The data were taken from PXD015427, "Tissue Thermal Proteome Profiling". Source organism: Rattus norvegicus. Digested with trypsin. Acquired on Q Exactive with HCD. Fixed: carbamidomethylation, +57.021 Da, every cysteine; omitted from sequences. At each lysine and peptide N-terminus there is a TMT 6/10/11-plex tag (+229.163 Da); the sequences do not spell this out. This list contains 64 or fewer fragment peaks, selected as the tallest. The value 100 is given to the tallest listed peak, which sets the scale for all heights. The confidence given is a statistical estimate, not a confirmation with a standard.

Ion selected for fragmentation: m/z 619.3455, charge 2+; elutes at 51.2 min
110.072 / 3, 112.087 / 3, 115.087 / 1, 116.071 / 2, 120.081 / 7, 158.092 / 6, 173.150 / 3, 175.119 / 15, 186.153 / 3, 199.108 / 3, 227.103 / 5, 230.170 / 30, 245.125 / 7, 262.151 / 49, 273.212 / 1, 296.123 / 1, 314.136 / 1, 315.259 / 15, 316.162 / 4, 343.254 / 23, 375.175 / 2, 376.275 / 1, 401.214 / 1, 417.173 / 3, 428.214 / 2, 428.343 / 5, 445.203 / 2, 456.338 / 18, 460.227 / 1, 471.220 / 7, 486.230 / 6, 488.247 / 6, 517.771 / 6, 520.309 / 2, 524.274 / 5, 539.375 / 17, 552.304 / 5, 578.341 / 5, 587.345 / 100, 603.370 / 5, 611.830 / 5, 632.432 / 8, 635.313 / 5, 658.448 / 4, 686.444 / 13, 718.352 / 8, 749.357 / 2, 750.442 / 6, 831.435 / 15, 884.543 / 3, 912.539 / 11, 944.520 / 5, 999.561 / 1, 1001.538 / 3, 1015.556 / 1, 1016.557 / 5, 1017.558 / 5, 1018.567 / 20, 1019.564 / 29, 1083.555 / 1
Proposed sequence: LLM[Oxidation]FPESR
Match confidence: confident, 99%
Mods: oxidation on M3; Chemical formula: C53[13C]4H93N12[15N]O15S; Matched intensity: 70%; Cleavages seen: 6 of 7; Protein: Exocyst complex component 8 (Exoc8, O54924); Location: 244-251; Taxon: Rattus norvegicus; Measured neutral mass: 1236.676 Da; Residues the ladder does not order: P5-E6
Explained peaks: 112.087 -> immonium R-17, 120.081 -> immonium F, 158.092 -> y1-17, 175.119 -> y1, 230.170 -> whole tag, 245.125 -> y2-17, 262.151 -> y2, 296.123 -> PES-18 internal, 314.136 -> PES internal, 315.259 -> a1, 343.254 -> b1, 428.343 -> a2, 456.338 -> b2, 471.220 -> y4-17, 488.247 -> y4, 539.375 -> b3-64, 587.345 -> p-64(2+), 603.370 -> b3, 635.313 -> y5, 686.444 -> b4-64, 718.352 -> y6-64, 750.442 -> b4, 831.435 -> y7-64, 912.539 -> b6-64